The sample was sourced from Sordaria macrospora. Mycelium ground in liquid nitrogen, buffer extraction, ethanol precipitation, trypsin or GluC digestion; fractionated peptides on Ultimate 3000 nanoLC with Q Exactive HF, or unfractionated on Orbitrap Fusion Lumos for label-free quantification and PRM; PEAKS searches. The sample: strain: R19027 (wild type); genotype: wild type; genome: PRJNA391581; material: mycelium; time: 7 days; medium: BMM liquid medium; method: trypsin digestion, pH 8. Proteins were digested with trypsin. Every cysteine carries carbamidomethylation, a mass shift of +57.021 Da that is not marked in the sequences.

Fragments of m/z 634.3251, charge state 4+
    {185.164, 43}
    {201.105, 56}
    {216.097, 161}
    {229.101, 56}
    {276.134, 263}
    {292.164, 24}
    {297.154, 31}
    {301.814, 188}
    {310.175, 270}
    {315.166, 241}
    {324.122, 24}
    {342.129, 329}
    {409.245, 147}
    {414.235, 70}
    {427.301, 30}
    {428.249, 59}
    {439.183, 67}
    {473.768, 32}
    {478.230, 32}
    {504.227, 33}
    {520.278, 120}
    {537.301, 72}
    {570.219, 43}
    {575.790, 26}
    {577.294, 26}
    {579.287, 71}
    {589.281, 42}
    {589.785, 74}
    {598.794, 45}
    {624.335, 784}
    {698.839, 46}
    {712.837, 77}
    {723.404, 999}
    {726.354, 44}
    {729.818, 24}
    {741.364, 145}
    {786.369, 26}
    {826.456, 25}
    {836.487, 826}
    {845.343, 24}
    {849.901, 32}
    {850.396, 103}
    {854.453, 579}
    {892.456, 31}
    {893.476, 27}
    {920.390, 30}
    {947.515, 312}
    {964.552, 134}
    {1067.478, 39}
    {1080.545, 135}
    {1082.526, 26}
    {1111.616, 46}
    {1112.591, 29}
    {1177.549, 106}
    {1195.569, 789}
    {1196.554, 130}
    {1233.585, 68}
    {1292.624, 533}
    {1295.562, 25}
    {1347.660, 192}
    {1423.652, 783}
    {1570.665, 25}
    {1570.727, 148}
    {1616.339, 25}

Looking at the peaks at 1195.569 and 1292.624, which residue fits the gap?
The observed gap, 97.055, agrees with the residue mass of proline (P), 97.053.

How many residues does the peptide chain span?
21 residues.

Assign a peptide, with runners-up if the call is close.
- KFAQEHLPEDPMFQLVSQVYK (confident)

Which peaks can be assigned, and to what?
723.404 is y6; 836.487 is y7; 1195.569 is b10; 624.335 is y5; 1423.652 is b12; 854.453 is b7; 1292.624 is b11; 342.129 is internal PED; 947.515 is y8-NH3; 310.175 is y2; 276.134 is internal FQ; 315.166 is internal VSQ; 216.097 is internal SQ; 1570.727 is b13; 409.245 is y3; 741.364 is b6; 1080.545 is b9; 964.552 is y8; 520.278 is y4-NH3; 1177.549 is b10-H2O; 589.785 is b10-NH3++; 537.301 is y4; 414.235 is internal VSQV; 439.183 is internal PEDP; 428.249 is internal QLVS; 229.101 is internal PM; 201.105 is internal PM-CO; 1111.616 is y9; 570.219 is internal PEDPM; 589.281 is b10-H2O++; 504.227 is internal PMFQ; 478.230 is internal SQVY; 849.901 is b14++; 473.768 is y8-H2O++; 297.154 is internal VSQ-H2O; 826.456 is a7; 292.164 is y2-H2O

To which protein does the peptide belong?
Citrate synthase (SMACR_02401, A0A8S8ZFM5), residues 367 to 387.

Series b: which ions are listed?
b6, b7, b9, b10, b11, b12, b13 and b14.